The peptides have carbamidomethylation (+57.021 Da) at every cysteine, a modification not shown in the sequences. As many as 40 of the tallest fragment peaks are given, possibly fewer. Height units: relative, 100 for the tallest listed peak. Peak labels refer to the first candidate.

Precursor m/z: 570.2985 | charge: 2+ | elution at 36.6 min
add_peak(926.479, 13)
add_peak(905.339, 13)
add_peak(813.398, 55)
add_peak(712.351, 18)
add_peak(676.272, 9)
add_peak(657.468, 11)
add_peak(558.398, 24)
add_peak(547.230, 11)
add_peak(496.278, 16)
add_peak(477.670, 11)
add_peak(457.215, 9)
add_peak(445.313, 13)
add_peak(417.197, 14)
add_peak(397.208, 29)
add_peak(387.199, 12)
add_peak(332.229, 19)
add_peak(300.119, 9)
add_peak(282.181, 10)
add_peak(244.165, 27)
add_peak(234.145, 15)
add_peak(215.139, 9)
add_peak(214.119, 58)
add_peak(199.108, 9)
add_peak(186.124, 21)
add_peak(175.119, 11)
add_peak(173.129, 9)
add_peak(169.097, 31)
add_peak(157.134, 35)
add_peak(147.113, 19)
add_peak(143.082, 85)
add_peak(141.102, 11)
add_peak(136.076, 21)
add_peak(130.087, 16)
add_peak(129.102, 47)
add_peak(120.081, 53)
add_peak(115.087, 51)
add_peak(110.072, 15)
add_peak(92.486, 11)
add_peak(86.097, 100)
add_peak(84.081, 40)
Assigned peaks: 86.097: immonium L/I; 143.082: b_2; 214.119: b_3; 813.398: y_7; 115.087: a_2; 129.102: y_1-18; 84.081: immonium K-17; 397.208: y_3; 136.076: immonium Y; 186.124: a_3; 147.113: y_1; 712.351: y_6; 496.278: y_4; 130.087: y_1-17; 234.145: y_2; 417.197: internal-TSEV; 926.479: y_8; 215.139: internal-IT
Ranked matches:
1. AAAITSEVYSK, almost certain, 99%
Chemical formula: C50H82N12O18
Calculated monoisotopic mass: 1138.5870 Da
Error: -4.0 ppm
Matched intensity: 63%
Bonds covered: 8 of 10
Observed mass: 1138.582 Da
Order not shown by the fragments: S6-E7

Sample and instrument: The biological source of the sample is Dicentrarchus labrax. Proteolysis: trypsin. Recorded on Q Exactive.